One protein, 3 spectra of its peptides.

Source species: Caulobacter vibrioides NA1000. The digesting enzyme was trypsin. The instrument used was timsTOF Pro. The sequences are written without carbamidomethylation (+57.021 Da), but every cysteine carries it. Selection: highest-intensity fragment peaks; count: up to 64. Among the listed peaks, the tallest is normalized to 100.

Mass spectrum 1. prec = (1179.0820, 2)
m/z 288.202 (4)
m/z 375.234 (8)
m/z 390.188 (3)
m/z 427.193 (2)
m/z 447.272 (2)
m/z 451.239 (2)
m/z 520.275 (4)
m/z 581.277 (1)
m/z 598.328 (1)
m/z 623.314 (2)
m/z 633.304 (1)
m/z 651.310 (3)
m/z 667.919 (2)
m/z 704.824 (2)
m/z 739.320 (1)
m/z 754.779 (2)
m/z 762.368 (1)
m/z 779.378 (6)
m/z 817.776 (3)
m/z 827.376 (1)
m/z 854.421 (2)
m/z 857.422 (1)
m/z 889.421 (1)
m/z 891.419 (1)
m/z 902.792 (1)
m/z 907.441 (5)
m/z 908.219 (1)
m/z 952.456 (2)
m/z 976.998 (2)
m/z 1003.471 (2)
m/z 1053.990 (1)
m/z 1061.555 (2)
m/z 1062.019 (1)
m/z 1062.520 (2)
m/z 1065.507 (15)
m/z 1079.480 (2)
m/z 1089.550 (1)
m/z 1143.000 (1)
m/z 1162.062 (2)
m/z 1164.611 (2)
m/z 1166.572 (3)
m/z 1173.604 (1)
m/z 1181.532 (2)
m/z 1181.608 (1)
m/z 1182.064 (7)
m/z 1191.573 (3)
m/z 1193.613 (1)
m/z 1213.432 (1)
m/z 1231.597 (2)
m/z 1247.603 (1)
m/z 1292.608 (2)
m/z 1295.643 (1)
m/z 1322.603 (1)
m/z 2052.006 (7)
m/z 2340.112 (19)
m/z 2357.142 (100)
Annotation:
288.202: y2
375.234: y3
1065.507: y9
1166.572: y10
2052.006: y18
1062.019: y19++
520.275: b5
651.310: b6
779.378: b7
907.441: b8
1191.573: b11
1292.608: b12
633.304: b6-H2O
889.421: b8-H2O
1003.471: b9-H2O
2357.142: p
1062.520: y19++ M+1
Candidate peptides: {"AYATLMQQNGLTPETYEASLR": "99%"}

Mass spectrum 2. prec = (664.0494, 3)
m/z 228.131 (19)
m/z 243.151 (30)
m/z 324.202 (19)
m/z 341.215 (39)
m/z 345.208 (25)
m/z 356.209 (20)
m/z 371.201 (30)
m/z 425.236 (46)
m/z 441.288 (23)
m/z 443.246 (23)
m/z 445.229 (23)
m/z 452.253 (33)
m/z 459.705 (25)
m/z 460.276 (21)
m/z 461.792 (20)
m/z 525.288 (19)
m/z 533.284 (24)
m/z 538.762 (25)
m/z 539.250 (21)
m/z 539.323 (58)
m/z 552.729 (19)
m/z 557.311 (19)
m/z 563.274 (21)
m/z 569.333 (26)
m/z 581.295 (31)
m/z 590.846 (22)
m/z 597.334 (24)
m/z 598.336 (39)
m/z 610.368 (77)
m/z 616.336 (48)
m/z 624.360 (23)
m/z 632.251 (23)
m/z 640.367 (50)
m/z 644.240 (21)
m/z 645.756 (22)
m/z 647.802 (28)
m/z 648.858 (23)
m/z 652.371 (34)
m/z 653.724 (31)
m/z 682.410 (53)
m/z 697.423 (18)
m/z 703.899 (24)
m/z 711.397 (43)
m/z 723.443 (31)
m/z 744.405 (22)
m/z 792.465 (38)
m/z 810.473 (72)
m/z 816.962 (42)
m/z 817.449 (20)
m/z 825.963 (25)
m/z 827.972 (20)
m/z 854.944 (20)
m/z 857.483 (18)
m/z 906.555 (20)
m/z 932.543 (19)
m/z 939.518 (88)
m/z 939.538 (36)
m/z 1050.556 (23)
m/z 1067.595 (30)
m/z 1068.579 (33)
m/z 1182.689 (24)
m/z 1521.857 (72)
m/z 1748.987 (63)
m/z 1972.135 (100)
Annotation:
539.323: y5
610.368: y6
723.443: y7
939.518: y9
1067.595: y10
590.846: y11++
640.367: y12++
1521.857: y14
1748.987: y16
341.215: b3
711.397: b6
810.473: b7
1050.556: y10-NH3
525.288: y10-H2O++
816.962: y15-NH3++
452.253: b4-NH3
581.295: b5-NH3
792.465: b7-H2O
228.131: VQ internal
Candidate peptides: {"QIVQELVLQESLAAALHK": "99%"}

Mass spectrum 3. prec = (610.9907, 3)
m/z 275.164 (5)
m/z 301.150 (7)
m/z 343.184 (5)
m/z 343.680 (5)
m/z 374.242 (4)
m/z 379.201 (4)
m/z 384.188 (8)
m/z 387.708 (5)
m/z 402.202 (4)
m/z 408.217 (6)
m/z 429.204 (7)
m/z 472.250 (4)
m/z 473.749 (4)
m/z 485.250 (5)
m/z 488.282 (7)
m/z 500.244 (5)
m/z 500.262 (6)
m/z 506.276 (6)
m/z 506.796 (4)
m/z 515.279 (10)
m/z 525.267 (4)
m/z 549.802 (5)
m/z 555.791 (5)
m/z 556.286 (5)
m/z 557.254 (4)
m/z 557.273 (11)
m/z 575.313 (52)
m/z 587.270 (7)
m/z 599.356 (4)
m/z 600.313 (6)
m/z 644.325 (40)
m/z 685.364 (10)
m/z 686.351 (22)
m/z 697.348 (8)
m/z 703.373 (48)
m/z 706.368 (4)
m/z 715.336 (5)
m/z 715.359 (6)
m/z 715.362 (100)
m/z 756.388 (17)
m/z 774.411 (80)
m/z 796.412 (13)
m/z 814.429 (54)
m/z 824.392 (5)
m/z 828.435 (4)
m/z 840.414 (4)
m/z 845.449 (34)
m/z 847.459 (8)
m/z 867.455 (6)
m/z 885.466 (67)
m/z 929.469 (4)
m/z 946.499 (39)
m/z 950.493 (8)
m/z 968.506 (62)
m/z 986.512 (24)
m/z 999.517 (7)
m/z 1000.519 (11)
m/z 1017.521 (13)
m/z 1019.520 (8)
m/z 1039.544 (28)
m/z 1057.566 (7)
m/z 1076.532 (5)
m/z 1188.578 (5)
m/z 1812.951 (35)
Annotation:
374.242: y3
488.282: y4
575.313: y5
703.373: y6
774.411: y7
387.708: y7++
845.449: y8
946.499: y9
473.749: y9++
1017.521: y10
402.202: b4
515.279: b5
644.325: b6
715.362: b7
814.429: b8
885.466: b9
986.512: b10
685.364: y6-H2O
686.351: y6-NH3
343.184: y6-H2O++
343.680: y6-NH3++
929.469: y9-NH3
999.517: y10-H2O
500.262: y10-H2O++
549.802: y11-H2O++
384.188: b4-H2O
697.348: b7-H2O
796.412: b8-H2O
867.455: b9-H2O
968.506: b10-H2O
485.250: b10-NH3++
1039.544: b11-H2O
555.791: b12-H2O++
556.286: b12-NH3++
301.150: SNV internal
Candidate peptides: {"KGESLEAVATAAQSNVQK": "99%"}

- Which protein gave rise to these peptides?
  Parvulin-like PPIase (CCNA_01971, A0A0H3C975).

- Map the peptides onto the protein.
  QIVQELVLQESLAAALHK (87-104), AYATLMQQNGLTPETYEASLR (143-163), KGESLEAVATAAQSNVQK (513-530).

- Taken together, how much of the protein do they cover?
  That is 57 of 654 residues, so 9%.